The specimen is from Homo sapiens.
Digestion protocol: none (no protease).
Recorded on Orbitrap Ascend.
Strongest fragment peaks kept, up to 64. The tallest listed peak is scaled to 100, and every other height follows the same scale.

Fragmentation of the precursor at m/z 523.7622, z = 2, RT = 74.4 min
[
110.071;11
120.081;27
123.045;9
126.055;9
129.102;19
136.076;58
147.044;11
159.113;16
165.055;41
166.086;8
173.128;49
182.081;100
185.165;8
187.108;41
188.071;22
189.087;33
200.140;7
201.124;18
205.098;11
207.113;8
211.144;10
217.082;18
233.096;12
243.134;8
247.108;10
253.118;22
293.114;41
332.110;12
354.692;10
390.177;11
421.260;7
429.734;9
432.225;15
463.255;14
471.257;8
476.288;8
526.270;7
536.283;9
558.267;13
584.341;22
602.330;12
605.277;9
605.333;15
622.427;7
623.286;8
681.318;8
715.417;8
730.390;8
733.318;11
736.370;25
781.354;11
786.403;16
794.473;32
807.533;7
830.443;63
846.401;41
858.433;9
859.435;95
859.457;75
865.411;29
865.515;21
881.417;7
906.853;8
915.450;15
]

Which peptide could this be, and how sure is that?
SEDLAVHLY, probability 0.99

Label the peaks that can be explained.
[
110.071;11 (imm. H)
120.081;27 (?)
123.045;9 (?)
126.055;9 (?)
129.102;19 (?)
136.076;58 (imm. Y)
147.044;11 (?)
159.113;16 (?)
165.055;41 (?)
166.086;8 (?)
173.128;49 (?)
182.081;100 (y1)
185.165;8 (?)
187.108;41 (?)
188.071;22 (?)
189.087;33 (a2)
200.140;7 (?)
201.124;18 (?)
205.098;11 (?)
207.113;8 (?)
211.144;10 (?)
217.082;18 (b2)
233.096;12 (?)
243.134;8 (?)
247.108;10 (?)
253.118;22 (?)
293.114;41 (?)
332.110;12 (b3)
354.692;10 (?)
390.177;11 (?)
421.260;7 (int LAVH)
429.734;9 (?)
432.225;15 (y3)
463.255;14 (?)
471.257;8 (?)
476.288;8 (?)
526.270;7 (?)
536.283;9 (?)
558.267;13 (?)
584.341;22 (?)
602.330;12 (y5)
605.277;9 (?)
605.333;15 (?)
622.427;7 (?)
623.286;8 (?)
681.318;8 (?)
715.417;8 (y6)
730.390;8 (?)
733.318;11 (?)
736.370;25 (?)
781.354;11 (?)
786.403;16 (?)
794.473;32 (?)
807.533;7 (?)
830.443;63 (y7)
846.401;41 (?)
858.433;9 (?)
859.435;95 (?)
859.457;75 (?)
865.411;29 (?)
865.515;21 (?)
881.417;7 (?)
906.853;8 (?)
915.450;15 (?)
]

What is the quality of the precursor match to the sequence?
A theoretical m/z of 523.7613 puts the error at +1.7 ppm.

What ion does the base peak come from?
For m/z 182.081, the assignment is y1: the last residue (Y), charge 1+.